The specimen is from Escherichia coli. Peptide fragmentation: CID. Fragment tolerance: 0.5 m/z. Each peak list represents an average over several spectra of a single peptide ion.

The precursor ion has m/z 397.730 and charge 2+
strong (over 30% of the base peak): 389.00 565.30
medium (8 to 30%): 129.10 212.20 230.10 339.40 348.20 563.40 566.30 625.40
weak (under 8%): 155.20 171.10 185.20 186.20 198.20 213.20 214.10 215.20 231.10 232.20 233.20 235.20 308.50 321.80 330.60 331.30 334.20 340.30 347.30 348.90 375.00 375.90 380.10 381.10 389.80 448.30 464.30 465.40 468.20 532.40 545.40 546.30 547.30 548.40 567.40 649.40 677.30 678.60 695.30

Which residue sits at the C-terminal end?
Residue: valine (V).

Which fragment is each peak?
232.20: y2; 331.30: y3; 565.30: y5; 230.10: b2; 464.30: b4; 563.40: b5; 339.40: b6^2; 215.20: y2-NH3; 547.30: y5-H2O; 212.20: b2-H2O; 546.30: b5-NH3; 649.40: a6; 389.00: precursor-H2O^2; 465.40: b4 13C; 566.30: y5 13C

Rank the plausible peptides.
TKPHVNV
Match probability: 99%

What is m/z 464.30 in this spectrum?
The ion at m/z 464.30 is b4, corresponding to the first 4 residues (TKPH), charge 1+.

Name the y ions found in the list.
y2, y3 and y5.

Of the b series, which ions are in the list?
b2, b4, b5 and b6.